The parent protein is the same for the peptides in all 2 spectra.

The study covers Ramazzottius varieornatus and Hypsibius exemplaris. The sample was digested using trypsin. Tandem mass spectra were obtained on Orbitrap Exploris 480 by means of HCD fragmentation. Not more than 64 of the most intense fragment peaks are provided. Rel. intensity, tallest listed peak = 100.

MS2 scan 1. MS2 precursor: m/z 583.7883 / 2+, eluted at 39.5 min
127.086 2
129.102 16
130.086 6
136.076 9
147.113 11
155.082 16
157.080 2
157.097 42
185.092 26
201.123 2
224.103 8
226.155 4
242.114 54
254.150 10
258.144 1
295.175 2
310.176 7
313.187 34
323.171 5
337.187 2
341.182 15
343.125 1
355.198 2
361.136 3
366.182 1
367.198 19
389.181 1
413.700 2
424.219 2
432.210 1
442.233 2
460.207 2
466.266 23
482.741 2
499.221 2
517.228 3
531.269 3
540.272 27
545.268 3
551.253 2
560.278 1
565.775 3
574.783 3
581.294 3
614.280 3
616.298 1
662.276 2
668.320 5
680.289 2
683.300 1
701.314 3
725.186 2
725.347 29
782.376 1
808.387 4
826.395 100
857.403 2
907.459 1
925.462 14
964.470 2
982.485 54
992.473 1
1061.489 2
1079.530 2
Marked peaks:
m/z 826.395: y8
m/z 242.114: b3
m/z 982.485: y10
m/z 157.097: a2
m/z 313.187: a4
m/z 725.347: y7
m/z 540.272: y11++
m/z 185.092: b2
m/z 466.266: y4
m/z 367.198: y3
m/z 129.102: y1-H2O
m/z 155.082: PG internal
m/z 341.182: b4
m/z 925.462: y9
m/z 147.113: y1
m/z 254.150: PGV internal
m/z 136.076: immonium Y
m/z 224.103: b3-H2O
m/z 310.176: y2
m/z 130.086: y1-NH3
m/z 668.320: y6
m/z 323.171: b4-H2O
m/z 808.387: y8-H2O
m/z 574.783: precursor-H2O++
m/z 701.314: b8
m/z 531.269: y11-H2O++
m/z 361.136: TGSD internal
m/z 581.294: y5
m/z 424.219: b5-H2O
m/z 964.470: y10-H2O
m/z 482.741: y10-H2O++
m/z 355.198: PGVT internal
m/z 857.403: b10
m/z 442.233: b5
m/z 127.086: PG-CO internal
m/z 1079.530: y11
m/z 413.700: y8++
m/z 201.123: VT internal
m/z 907.459: y9-H2O
m/z 683.300: b8-H2O
m/z 782.376: b9-H2O
m/z 258.144: GVT internal
Interpretation: SPGVTGSDVGYK (secure)

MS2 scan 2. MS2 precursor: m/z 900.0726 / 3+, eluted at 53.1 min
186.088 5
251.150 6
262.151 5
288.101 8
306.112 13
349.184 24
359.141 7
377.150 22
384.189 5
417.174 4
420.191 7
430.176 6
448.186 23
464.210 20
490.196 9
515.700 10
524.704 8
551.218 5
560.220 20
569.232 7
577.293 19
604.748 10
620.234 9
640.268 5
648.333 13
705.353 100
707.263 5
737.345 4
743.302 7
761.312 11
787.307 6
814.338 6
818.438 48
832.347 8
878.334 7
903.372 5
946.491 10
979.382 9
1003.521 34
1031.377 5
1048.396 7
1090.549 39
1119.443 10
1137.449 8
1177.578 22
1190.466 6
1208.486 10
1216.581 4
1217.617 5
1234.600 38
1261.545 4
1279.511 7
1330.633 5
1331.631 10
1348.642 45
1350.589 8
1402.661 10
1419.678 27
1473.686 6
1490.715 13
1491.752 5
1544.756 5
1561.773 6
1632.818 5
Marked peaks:
m/z 705.353: y7
m/z 818.438: y8
m/z 1348.642: y14
m/z 1090.549: y11
m/z 1234.600: y13
m/z 1003.521: y10
m/z 1419.678: y15
m/z 349.184: y3
m/z 448.186: b5
m/z 1177.578: y12
m/z 377.150: b4
m/z 464.210: y4
m/z 577.293: y5
m/z 306.112: b3
m/z 1490.715: y16
m/z 648.333: y6
m/z 1331.631: y14-NH3
m/z 1208.486: b14
m/z 1402.661: y15-NH3
m/z 946.491: y9
m/z 1119.443: b13-H2O
m/z 620.234: b7
m/z 979.382: b11
m/z 288.101: b3-H2O
m/z 1137.449: b13
m/z 359.141: b4-H2O
m/z 420.191: a5
m/z 1048.396: b12-H2O
m/z 878.334: b10
m/z 1279.511: b15
m/z 430.176: b5-H2O
m/z 1561.773: y17
m/z 1190.466: b14-H2O
m/z 814.338: b10-CH4SO
m/z 1473.686: y16-NH3
m/z 186.088: AN internal
m/z 262.151: y2
m/z 384.189: b5-CH4SO
m/z 1632.818: y18
m/z 707.263: b8
m/z 1330.633: y14-H2O
m/z 1544.756: y17-NH3
m/z 737.345: y16-NH3++
m/z 1216.581: y13-H2O
m/z 1261.545: y28-H2O++
Interpretation: ASM(ox)AAGDSGNTSAAAANGSSGQIGALDSSR (secure)

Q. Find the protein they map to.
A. Uncharacterized protein (RvY_00941-1, A0A1D1UPX2, Ramazzottius varieornatus).

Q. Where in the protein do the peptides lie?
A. SPGVTGSDVGYK (200-211), ASMAAGDSGNTSAAAANGSSGQIGALDSSR (244-273).

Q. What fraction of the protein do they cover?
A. covered=42; length=313 residues; coverage=13%